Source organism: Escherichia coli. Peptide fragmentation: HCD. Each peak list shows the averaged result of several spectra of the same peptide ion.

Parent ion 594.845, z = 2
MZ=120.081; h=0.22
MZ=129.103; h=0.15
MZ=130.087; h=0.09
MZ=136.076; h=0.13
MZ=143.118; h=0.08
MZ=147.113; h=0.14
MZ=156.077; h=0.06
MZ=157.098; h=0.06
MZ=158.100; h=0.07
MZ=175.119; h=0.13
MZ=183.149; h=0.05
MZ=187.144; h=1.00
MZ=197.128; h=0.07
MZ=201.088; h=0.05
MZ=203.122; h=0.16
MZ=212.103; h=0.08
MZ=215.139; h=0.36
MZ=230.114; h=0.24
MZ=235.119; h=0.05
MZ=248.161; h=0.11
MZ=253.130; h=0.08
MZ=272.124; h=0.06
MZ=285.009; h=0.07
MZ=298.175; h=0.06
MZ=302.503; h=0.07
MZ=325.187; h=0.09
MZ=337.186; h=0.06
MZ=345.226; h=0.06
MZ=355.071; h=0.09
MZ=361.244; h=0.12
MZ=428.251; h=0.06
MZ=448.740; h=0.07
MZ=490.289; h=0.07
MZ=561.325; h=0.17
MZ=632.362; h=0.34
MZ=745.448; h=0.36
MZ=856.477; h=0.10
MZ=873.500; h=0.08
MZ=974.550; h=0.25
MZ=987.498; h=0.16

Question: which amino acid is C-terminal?
Lysine, written K.

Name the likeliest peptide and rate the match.
TLTQLAAELTK, 99%

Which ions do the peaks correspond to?
y1 = 147.11 | y2 = 248.16 | y3 = 361.24 | y4 = 490.29 | y5 = 561.33 | y6 = 632.36 | y7 = 745.45 | y8 = 873.50 | y9 = 974.55 | b2 = 215.14 | y1-H2O = 129.10 | y1-NH3 = 130.09 | y8-NH3 = 856.48 | y8-H2O^2 = 428.25 | b2-H2O = 197.13 | b3-H2O = 298.18 | a2 = 187.14 | int(AE) = 201.09 | int(TQ-H2O) = 212.10 | int(TQ) = 230.11 | int(AAE) = 272.12